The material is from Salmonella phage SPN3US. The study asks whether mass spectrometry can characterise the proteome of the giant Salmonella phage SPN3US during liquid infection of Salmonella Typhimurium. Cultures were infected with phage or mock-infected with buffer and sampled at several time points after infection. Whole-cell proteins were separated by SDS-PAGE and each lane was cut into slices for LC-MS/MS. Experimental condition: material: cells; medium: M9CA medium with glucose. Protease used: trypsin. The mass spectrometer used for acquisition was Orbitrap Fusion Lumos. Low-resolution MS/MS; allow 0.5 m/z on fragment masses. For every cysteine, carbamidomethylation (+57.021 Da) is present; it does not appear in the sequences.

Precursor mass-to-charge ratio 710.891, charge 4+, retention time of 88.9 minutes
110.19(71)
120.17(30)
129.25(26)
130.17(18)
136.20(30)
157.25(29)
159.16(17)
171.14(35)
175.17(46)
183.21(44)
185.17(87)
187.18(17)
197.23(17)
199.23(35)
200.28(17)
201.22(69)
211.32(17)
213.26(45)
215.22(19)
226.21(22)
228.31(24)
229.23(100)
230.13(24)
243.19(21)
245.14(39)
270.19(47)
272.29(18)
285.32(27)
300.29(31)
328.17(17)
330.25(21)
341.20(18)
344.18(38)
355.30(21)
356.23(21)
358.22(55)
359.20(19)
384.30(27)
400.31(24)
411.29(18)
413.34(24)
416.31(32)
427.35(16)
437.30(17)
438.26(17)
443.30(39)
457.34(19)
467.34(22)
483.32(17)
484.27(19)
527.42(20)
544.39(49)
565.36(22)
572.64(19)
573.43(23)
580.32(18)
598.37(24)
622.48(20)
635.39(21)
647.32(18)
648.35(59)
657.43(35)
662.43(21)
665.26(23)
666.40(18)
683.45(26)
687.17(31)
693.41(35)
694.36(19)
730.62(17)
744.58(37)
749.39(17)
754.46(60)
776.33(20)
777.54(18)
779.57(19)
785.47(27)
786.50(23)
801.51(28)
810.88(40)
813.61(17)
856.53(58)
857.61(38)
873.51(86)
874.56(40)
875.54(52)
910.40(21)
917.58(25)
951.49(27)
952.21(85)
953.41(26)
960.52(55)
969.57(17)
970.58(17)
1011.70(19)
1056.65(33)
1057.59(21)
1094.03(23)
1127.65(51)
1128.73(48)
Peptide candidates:
* IDEVVVFHPLGEQHIASIAQIQLQR [near certain]
Modifications: none
Calculated mass: 2839.5345 Da
Explained intensity: 24%
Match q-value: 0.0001
Measured neutral mass: 2839.535 Da
Order not shown by the fragments: I1-D2, V5-I15, L23-Q24
Peak labels: y1 at 175.17, y3 at 416.31, y4 at 544.39, y5 at 657.43, y6 at 785.47, y7 at 856.53, y8 at 969.57, y9 at 1056.65, y10 at 1127.65, b2 at 229.23, b3 at 358.22, b4 at 457.34, a2 at 201.22, a3 at 330.25, Imm-H at 110.19, Imm-F at 120.17, b3 iso1 at 359.20, y9 iso1 at 1057.59